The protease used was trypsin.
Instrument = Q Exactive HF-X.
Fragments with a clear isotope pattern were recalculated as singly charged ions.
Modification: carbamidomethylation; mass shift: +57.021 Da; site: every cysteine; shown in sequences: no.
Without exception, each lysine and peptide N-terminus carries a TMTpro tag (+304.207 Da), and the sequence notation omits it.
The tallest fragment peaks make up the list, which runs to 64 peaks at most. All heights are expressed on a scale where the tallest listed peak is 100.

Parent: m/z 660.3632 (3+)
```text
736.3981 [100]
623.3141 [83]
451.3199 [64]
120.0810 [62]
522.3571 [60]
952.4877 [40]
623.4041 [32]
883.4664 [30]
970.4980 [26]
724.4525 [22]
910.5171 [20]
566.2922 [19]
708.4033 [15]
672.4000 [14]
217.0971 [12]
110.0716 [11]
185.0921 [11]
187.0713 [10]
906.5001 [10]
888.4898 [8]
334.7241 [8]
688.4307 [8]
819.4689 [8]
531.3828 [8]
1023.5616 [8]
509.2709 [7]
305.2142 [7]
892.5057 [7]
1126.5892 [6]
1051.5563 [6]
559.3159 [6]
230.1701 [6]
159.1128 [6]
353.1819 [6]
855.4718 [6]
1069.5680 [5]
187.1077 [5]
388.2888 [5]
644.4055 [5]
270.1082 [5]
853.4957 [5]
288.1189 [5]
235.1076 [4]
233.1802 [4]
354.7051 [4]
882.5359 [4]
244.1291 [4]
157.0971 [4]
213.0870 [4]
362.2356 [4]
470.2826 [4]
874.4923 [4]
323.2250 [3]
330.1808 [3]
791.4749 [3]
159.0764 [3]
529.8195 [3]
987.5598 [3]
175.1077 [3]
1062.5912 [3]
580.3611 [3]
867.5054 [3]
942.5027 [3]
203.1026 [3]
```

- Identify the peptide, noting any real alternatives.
  GM(ox)GGLFSVGETTAK - 0.99

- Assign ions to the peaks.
  120.0810 → imm F
157.0971 → internal VG
159.0764 → internal GE-CO
159.1128 → internal SV-CO
175.1077 → internal TT-CO
185.0921 → internal TT-H2O
187.0713 → internal GE
187.1077 → internal SV
203.1026 → internal TT
217.0971 → internal FS-H2O
235.1076 → internal FS
244.1291 → internal SVG
270.1082 → internal GET-H2O
288.1189 → internal GET
305.2142 → tag ion
362.2356 → b1+
451.3199 → y1+
509.2709 → b2+
522.3571 → y2+
559.3159 → b4-CH4SO+
566.2922 → b3+
623.3141 → b4+
623.4041 → y3+
672.4000 → b5-CH4SO+
708.4033 → a5+
724.4525 → y4+
736.3981 → b5+
819.4689 → b6-CH4SO+
853.4957 → y5+
855.4718 → a6+
883.4664 → b6+
892.5057 → y6-H2O+
906.5001 → b7-CH4SO+
910.5171 → y6+
942.5027 → a7+
952.4877 → b7-H2O+
970.4980 → b7+
1051.5563 → b8-H2O+
1062.5912 → b9-CH4SO+
1069.5680 → b8+
1126.5892 → b9+